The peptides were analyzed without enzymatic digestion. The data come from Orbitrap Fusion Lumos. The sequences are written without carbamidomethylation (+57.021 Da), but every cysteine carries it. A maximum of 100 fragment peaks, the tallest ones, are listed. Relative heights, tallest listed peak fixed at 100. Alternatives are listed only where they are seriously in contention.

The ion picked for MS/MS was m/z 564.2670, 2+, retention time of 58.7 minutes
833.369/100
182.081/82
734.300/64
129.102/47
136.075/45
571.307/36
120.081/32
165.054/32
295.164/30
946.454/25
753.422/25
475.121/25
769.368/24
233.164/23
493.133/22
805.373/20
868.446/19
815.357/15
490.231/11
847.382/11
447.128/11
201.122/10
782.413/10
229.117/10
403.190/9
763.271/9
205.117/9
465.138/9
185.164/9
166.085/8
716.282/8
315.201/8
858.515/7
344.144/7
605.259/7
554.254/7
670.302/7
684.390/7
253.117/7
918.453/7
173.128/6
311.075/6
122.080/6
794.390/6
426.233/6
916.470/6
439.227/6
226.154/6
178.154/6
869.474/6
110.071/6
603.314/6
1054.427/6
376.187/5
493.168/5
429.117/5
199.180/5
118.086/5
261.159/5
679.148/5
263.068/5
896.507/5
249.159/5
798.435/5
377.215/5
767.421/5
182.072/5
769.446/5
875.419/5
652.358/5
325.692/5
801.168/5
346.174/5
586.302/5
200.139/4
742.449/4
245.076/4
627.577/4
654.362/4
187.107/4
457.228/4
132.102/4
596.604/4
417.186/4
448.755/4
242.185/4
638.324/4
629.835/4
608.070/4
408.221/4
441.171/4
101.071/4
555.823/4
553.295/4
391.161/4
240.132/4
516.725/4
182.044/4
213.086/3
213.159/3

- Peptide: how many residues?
  The peptide is 9 residues long.

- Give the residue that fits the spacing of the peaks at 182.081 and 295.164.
  The spacing of 113.083 matches leucine or isoleucine (L/I), whose residue mass is 113.084.

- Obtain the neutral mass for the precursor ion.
  First m/z − 1.00728, then × 2: 1126.519 Da.

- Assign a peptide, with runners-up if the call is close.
  DM(+15.99)KVDEVLY
Match confidence: very high
Other contenders: none found

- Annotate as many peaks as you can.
  - 136.075: immonium Y
- 182.081: y1+
- 263.068: b2+
- 295.164: y2+
- 344.144: internal-VDE
- 391.161: b3+
- 417.186: b7++
- 426.233: b4-CH4SO+
- 457.228: internal-DEVL
- 490.231: b4+
- 605.259: b5+
- 670.302: b6-CH4SO+
- 734.300: b6+
- 769.368: b7-CH4SO+
- 805.373: a7+
- 815.357: b7-H2O+
- 833.369: b7+
- 918.453: a8+
- 946.454: b8+
Probably co-isolated: FLDPNNIPKA (2+, m/z 564.81): b2+ 261.159, y3+ 315.201, b3+ 376.187, y7+ 753.422, y8+ 868.446